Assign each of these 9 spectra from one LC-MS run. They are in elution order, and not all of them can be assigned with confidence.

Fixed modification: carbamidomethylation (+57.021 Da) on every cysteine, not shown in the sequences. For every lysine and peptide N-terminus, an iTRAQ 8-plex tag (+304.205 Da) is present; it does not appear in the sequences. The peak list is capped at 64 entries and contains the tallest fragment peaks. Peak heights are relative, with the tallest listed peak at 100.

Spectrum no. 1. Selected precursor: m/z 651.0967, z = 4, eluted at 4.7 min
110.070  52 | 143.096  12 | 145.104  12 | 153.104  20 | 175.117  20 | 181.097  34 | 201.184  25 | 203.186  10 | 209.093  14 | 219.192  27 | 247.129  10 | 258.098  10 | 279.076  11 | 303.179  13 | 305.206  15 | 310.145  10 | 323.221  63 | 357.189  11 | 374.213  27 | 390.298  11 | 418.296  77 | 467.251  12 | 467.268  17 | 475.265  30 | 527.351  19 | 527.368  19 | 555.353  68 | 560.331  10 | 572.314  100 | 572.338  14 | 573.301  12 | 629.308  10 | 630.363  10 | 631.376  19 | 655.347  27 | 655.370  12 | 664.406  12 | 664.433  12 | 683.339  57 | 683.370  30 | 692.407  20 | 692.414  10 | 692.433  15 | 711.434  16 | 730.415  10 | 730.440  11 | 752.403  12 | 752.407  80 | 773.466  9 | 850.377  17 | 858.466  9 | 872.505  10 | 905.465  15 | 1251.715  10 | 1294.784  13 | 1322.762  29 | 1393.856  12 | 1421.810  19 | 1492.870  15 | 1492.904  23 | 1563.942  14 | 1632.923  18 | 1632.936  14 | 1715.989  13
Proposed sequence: none found

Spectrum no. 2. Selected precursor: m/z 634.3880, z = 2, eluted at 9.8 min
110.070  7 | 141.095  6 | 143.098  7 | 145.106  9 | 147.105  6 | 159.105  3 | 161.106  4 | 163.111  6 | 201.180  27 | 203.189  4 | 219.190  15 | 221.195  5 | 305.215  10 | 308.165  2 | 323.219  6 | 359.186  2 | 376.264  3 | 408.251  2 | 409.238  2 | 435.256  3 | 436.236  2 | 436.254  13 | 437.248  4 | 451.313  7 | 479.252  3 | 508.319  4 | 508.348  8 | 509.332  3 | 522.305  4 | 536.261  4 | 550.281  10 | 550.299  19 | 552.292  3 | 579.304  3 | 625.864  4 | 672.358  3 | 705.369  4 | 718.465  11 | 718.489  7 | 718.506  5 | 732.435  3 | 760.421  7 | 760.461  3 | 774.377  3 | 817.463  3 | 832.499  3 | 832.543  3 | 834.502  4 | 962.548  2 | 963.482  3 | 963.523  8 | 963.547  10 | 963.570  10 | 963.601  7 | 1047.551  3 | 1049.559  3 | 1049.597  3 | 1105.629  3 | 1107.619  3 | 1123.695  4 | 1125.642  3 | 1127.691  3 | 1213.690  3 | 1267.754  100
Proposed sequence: unknown

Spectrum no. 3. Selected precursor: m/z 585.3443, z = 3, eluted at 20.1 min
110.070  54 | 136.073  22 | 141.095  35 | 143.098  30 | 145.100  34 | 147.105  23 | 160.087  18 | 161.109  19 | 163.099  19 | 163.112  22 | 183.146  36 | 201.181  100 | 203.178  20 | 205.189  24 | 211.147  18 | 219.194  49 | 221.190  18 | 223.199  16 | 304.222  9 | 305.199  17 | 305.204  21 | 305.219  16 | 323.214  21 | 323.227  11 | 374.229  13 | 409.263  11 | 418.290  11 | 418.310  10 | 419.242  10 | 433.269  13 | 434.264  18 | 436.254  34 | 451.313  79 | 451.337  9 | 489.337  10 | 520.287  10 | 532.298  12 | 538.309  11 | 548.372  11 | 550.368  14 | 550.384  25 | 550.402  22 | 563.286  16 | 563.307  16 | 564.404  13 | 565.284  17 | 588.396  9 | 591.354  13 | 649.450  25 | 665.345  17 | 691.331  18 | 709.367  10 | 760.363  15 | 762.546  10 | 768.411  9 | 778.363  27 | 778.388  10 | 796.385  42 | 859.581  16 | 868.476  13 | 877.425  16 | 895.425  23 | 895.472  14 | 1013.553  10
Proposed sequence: MEGSSVPLVVK (probable, 95%)
Modifications: only the fixed ones | Precursor error: -9.0 ppm | Protein match: RRM domain-containing protein (Ahy_A06g026968, A0A444YI73) | Location: 169-179 | Order not shown by the fragments: E2-S5
Labelled peaks: 436.254 b1, 451.313 y1, 550.384 y2, 649.450 y3, 691.331 b4-H2O, 762.546 y4, 778.363 b5-H2O, 796.385 b5, 859.581 y5, 877.425 b6-H2O

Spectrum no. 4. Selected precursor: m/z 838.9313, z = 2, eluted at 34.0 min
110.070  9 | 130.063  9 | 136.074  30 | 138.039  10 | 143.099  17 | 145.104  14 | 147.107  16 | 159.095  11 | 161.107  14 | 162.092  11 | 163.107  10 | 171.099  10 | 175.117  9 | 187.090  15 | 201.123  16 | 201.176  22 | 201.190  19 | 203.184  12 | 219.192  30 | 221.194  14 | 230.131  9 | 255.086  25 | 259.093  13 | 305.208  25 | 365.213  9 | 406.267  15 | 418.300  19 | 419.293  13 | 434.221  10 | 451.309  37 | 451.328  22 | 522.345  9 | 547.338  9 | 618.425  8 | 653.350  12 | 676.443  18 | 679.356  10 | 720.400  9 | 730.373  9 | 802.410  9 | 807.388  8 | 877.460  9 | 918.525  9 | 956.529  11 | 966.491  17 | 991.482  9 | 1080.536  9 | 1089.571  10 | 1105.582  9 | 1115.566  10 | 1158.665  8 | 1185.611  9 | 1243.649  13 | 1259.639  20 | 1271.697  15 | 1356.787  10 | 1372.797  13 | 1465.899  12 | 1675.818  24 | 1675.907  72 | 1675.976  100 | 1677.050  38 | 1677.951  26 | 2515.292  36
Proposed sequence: no confident match

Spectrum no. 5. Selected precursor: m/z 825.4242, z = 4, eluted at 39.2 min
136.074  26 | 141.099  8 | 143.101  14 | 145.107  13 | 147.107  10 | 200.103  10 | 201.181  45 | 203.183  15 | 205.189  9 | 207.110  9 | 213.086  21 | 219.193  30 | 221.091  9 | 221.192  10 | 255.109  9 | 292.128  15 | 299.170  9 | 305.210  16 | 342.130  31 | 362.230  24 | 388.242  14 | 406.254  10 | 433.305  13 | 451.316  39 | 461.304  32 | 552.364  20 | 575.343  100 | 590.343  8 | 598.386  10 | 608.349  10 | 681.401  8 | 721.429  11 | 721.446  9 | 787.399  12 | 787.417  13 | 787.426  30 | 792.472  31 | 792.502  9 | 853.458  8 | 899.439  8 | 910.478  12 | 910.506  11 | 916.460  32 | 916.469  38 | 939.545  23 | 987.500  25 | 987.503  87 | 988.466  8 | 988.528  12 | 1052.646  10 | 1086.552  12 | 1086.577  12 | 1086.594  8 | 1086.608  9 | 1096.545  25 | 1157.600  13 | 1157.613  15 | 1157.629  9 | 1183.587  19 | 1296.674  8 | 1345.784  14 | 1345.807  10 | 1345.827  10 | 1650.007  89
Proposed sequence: unknown
Some peaks fit a peptide that may have been co-isolated: GVNPDEAVAYGAAVQGSILSGEGGDETK (4+, m/z 825.67): 451.316 y1, 461.304 b2, 552.364 y2, 575.343 b3, 787.426 b5, 853.458 y5, 910.478 y6, 916.469 b6, 987.503 b7, 1086.577 b8, 1096.545 y8, 1157.613 b9

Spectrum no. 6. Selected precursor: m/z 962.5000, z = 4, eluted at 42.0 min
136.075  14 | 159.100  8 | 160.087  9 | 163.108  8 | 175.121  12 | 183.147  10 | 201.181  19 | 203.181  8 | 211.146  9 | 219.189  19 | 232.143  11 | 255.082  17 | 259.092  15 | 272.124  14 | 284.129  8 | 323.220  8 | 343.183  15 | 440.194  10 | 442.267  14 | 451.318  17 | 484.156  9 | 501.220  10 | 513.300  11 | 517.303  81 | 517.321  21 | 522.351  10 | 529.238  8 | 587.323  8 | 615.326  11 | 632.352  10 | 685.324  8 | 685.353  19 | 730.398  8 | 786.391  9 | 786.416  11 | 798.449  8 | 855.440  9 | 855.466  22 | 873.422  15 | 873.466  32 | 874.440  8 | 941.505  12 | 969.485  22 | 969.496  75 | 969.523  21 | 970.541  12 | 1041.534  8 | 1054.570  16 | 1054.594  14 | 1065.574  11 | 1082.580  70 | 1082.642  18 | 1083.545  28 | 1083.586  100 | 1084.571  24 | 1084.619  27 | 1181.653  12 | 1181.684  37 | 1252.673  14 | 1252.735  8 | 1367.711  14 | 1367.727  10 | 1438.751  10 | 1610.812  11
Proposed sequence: unidentified

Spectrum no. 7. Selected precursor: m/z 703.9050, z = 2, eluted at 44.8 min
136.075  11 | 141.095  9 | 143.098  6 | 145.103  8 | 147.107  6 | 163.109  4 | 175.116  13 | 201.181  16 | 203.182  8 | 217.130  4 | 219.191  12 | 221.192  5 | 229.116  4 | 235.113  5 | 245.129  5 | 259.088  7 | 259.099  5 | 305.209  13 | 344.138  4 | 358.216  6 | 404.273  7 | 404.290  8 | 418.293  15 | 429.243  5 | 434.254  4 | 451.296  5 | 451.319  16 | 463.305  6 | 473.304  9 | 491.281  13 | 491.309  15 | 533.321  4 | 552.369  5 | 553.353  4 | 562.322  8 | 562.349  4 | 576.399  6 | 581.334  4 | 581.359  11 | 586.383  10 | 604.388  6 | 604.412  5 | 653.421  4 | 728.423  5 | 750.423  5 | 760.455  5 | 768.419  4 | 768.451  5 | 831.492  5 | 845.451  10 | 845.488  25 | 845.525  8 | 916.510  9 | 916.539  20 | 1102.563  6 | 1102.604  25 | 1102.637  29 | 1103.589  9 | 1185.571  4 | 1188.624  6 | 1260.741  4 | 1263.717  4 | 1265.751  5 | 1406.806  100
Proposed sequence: WAPFLALER (outside chance, 35%)
Labelled peaks: 175.116 y1, 463.305 a1, 562.322 b2, 845.488 y7, 916.539 y8, 1406.806 p

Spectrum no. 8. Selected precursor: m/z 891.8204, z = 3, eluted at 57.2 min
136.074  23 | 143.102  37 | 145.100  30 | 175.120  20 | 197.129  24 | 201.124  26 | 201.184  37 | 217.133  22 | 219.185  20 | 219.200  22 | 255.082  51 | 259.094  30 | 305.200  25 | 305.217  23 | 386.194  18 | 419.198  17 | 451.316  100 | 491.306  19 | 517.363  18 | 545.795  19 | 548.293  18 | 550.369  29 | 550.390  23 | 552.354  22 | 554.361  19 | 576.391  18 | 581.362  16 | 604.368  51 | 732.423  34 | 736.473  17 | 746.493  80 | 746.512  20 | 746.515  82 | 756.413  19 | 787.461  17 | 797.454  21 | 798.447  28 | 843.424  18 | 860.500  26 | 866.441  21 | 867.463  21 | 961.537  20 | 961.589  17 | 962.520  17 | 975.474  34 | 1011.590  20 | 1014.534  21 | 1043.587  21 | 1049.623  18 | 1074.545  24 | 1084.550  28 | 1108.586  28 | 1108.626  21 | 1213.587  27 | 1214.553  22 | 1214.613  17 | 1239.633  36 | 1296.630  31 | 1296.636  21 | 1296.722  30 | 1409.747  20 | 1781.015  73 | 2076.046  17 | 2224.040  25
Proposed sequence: WIQQTFMGLVDSSEPVVK as its M+1 isotope (probable, 90%)
Modifications: only the fixed ones | Order not shown by the fragments: W1-I2, G8-L9, V10-D11, S12-E14, P15-V16
Labelled peaks: 451.316 y1, 550.390 y2, 576.391 a2, 604.368 b2, 732.423 b3, 746.512 y4, 860.500 b4, 961.537 b5, 962.520 y15-NH3²⁺, 1049.623 y7, 1108.626 b6, 1239.633 b7, 1409.747 b9

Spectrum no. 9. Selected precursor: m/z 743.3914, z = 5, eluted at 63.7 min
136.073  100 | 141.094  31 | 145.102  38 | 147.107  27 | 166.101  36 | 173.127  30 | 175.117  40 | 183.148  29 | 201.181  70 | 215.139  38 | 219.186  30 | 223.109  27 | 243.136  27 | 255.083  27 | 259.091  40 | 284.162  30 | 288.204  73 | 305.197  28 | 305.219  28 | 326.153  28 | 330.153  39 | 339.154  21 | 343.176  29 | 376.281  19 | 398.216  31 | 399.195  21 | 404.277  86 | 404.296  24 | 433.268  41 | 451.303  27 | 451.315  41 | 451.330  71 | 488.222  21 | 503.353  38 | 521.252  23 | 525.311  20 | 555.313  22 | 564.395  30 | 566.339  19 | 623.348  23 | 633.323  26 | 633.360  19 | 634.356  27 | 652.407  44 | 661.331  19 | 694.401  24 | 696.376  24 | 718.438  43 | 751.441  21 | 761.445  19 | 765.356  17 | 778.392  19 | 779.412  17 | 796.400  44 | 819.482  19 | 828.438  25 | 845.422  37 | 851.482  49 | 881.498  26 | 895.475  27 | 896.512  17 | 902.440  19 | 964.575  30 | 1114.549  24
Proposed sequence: not identified

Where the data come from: Sample from Arachis hypogaea. Experimental condition: run type: fraction series; material: shell; extract: high-pH reversed-phase peptide fraction; itraq channels: mixed treatment conditions. Digested with trypsin. These spectra were measured on TripleTOF 5600.